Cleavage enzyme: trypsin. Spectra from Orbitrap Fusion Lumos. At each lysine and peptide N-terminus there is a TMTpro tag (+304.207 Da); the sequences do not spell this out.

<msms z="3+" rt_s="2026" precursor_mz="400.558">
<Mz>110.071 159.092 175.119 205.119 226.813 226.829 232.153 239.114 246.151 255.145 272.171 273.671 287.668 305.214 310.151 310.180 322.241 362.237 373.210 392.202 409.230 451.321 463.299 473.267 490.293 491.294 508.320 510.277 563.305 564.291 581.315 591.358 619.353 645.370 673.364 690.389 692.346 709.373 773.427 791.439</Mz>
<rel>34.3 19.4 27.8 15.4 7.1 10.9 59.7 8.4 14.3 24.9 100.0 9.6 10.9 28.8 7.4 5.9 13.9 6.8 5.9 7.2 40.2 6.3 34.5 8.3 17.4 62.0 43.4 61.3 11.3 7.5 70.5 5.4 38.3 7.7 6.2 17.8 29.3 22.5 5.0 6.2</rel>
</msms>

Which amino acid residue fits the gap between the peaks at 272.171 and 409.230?
It works out to 137.059, which fits histidine (H) (residue mass 137.059).

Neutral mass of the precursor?
That works out to 1198.652 Da: (m/z − 1.00728) × 3.

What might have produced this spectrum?
WQATHPR
Est. probability: 0.99

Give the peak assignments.
175.12: y1, 272.17: y2, 409.23: y3, 205.12: y3^2, 510.28: y4, 581.32: y5, 709.37: y6, 491.29: b1, 619.35: b2, 690.39: b3, 791.44: b4, 255.15: y2-NH3, 392.20: y3-NH3, 563.31: y5-H2O, 564.29: y5-NH3, 692.35: y6-NH3, 673.36: b3-NH3, 773.43: b4-H2O, 463.30: a1, 591.36: a2, 239.11: TH internal, 310.15: ATH internal, 110.07: imm(H), 159.09: imm(W), 305.21: whole tag

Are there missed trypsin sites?
Count: 0.